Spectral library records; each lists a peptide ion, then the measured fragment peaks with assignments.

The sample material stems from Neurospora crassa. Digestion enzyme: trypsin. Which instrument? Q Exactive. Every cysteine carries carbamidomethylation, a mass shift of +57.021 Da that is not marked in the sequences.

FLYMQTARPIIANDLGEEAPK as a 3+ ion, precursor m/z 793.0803
101.07 <6> imm(Q) / 104.05 <5> imm(M) / 110.07 <6> / 120.08 <100> imm(F) / 129.10 <21> y1-H2O+ /
130.09 <6> y1-NH3+ / 136.08 <49> imm(Y) / 147.11 <17> y1+ / 169.10 <4> internal AP / 175.12 <7> /
183.15 <4> internal PI-CO / 187.07 <6> internal GE / 211.14 <4> internal PI / 219.11 <15> / 226.15 <15> y2-H2O+ /
233.16 <96> a2+ / 244.16 <74> y2+ / 249.16 <4> internal LY-CO / 260.11 <4> internal MQ / 261.16 <54> b2+ /
267.12 <14> internal YM-CO / 277.15 <4> internal LY / 285.16 <6> / 295.11 <4> internal YM / 301.11 <5> internal AND /
315.20 <20> y3+ / 316.11 <4> internal GEE / 322.18 <4> / 338.18 <3> / 379.20 <5> /
424.22 <17> b3+ / 426.23 <5> y4-H2O+ / 435.27 <3> / 444.24 <9> y4+ / 588.29 <4> /
630.31 <15> y6+ / 644.34 <5> / 743.39 <15> y7+ / 751.35 <9> / 797.43 <5> y15++ /
798.42 <4> / 847.96 <9> y16++ / 848.95 <4> / 851.48 <4> / 858.42 <5> y8+ /
903.47 <9> y17-NH3++ / 911.99 <12> y17++ / 927.48 <4> / 952.52 <6> / 961.49 <6> /
969.48 <3> / 972.47 <5> y9+ / 977.50 <10> y18++ / 1040.58 <5> / 1043.51 <7> y10+ /
1050.51 <4> / 1059.04 <18> y19++ / 1074.57 <5> / 1080.57 <5> / 1081.55 <3> /
1156.58 <4> y11+ / 1211.60 <3> / 1374.68 <7> / 1375.65 <4>
Est. probability: 99%

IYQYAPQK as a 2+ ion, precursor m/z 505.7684
101.07 <13> imm(Q) / 104.05 <7> / 110.07 <42> / 112.09 <7> / 115.09 <8> /
116.07 <5> / 119.05 <5> / 120.08 <31> / 129.10 <96> y1-H2O+ / 130.09 <23> y1-NH3+ /
133.04 <6> / 136.08 <100> imm(Y) / 141.10 <5> / 143.12 <5> / 147.04 <5> /
147.11 <25> y1+ / 157.11 <6> / 158.09 <10> / 169.10 <7> / 175.12 <67> /
183.12 <6> / 186.12 <8> / 198.12 <7> / 204.13 <10> / 205.13 <10> /
212.10 <11> / 216.13 <7> / 222.16 <10> / 226.12 <25> / 234.15 <6> /
244.13 <4> / 244.16 <17> / 249.16 <23> a2+ / 253.09 <5> / 257.16 <3> y2-H2O+ /
258.14 <5> y2-NH3+ / 277.16 <5> b2+ / 285.19 <7> / 292.13 <9> / 331.17 <7> /
332.70 <5> / 337.19 <5> / 346.70 <3> / 359.17 <7> / 363.17 <5> internal QYA /
372.22 <43> y3+ / 377.18 <8> / 413.25 <5> / 420.23 <22> / 443.26 <11> y4+ /
443.75 <7> / 452.26 <56> / 470.24 <10> / 476.75 <6> / 487.26 <11> /
488.25 <14> / 555.33 <15> / 606.33 <7> y5+ / 616.32 <7> / 676.38 <9> /
692.38 <6> / 717.36 <7> y6-NH3+ / 804.43 <5> / 880.48 <12>
Est. probability: 99%